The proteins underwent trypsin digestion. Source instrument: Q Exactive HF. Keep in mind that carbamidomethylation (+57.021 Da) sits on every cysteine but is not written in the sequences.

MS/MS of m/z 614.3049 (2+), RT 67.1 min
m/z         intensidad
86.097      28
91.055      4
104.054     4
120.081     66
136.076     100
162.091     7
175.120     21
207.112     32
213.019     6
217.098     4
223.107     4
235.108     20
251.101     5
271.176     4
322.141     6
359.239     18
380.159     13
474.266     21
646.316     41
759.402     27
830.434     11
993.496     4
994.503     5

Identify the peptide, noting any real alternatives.
FSYALGDDAIR
How sure: 99%

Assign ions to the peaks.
{"y1": 175.120, "y3": 359.239, "y4": 474.266, "y6": 646.316, "y7": 759.402, "y8": 830.434, "y9": 993.496, "b2": 235.108, "y2-NH3": 271.176, "b2-H2O": 217.098, "b3-H2O": 380.159, "a2": 207.112, "internal SY-CO": 223.107, "internal SY": 251.101, "internal SYA": 322.141, "imm(L/I)": 86.097, "imm(F)": 120.081, "imm(Y)": 136.076}

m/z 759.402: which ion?
That's y7 at m/z 759.402, in other words the last 7 residues (LGDDAIR), charge 1+.

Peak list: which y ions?
y1, y3, y4, y6, y7, y8 and y9.

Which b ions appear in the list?
b2.

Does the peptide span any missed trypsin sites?
None.